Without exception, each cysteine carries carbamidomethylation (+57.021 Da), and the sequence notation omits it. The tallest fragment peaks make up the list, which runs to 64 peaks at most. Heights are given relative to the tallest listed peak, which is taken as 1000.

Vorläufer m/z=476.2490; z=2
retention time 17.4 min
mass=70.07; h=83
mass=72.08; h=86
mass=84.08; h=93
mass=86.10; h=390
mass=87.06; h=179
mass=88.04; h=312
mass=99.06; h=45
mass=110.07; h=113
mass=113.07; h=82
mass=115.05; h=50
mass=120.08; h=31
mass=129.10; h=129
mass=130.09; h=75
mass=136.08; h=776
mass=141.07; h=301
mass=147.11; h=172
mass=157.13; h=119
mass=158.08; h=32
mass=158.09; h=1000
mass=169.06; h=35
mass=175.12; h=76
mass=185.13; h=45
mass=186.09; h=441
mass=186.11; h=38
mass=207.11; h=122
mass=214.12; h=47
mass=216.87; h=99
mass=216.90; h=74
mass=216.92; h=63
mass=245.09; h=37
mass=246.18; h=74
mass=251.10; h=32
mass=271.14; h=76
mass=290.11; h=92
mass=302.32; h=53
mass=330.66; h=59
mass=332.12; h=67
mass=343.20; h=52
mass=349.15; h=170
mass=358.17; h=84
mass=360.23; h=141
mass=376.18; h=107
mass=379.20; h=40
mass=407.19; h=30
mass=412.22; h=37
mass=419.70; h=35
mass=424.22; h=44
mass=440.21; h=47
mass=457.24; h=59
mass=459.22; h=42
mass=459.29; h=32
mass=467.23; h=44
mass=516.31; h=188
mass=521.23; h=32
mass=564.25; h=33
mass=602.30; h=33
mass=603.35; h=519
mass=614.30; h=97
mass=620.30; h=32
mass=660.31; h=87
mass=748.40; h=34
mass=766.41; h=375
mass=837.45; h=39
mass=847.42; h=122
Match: NAYSGVNVK
Probability correct: 99%
Mods: none | Formula: C41H66N12O14 | Calculated monoisotopic mass: 950.4821 Da | Precursor mass error: +1.4 ppm | Neutral mass: 950.483 Da | Order taken from the database: none
Identified fragments: 72.08 V immonium, 84.08 K-NH3 immonium, 87.06 a_1, 129.10 y_1-H2O, 130.09 y_1-NH3, 136.08 Y immonium, 147.11 y_1, 158.09 a_2, 169.06 b_2-NH3, 186.09 b_2, 214.12 internal VN, 246.18 y_2, 251.10 internal YS, 271.14 internal GVN, 332.12 b_3-NH3, 343.20 y_3-NH3, 349.15 b_3, 358.17 internal SGVN, 360.23 y_3, 407.19 internal YSGV, 459.29 y_4, 516.31 y_5, 603.35 y_6, 748.40 y_7-H2O, 766.41 y_7, 837.45 y_8

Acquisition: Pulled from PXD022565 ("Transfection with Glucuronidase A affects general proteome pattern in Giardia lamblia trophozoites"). Sample origin: Giardia duodenalis assemblage B. Sample conditions: strain: WBC6; material: trophozoites; genotype: wild type (untransfected); medium: modified TYI-S-33. The protein sample was treated with trypsin for digestion. The mass spectrometer used was Q Exactive HF, with HCD as the fragmentation method.